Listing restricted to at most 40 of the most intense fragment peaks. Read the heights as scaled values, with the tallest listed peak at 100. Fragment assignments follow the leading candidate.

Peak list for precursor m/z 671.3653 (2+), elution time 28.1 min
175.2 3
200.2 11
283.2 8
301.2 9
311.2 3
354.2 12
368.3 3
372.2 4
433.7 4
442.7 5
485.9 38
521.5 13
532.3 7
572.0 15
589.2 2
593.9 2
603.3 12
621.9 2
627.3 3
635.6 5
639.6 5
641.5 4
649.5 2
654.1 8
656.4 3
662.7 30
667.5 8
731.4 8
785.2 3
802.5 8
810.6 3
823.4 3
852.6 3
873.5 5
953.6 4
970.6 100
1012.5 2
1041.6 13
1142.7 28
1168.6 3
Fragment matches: y1+ +R = 175.2, y6+ = 532.3, y7+ +A = 603.3, y8+ +K = 731.4, y9+ +A = 802.5, y10+ +A = 873.5, y11+ +P = 970.6, y11++ = 485.9, y12+ +A = 1041.6, y12++ = 521.5, y13+ +T = 1142.7, y13++ = 572.0, b2+ +AQ = 200.2, b3+ +T = 301.2, b4+ +A = 372.2, b9+ = 810.6, y11-NH3+ = 953.6, b3-H2O+ = 283.2, b4-H2O+ = 354.2, p-H2O++ = 662.7
Hits:
1. AQTAPAAKAGAATGR [99%]
Formula: C55H96N20O19
Monoisotopic mass: 1340.7161 Da
Intensity explained: 81%
Taxon: Pogona vitticeps
Specificity: one end was not made by the enzyme
Stretches of unproven order: A1-Q2, G10-G14

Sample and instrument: Source species: Pogona vitticeps. The proteins were cleaved with trypsin. The spectra were recorded on Orbitrap Fusion Lumos. The fragment scans are low resolution (about ±0.5 m/z).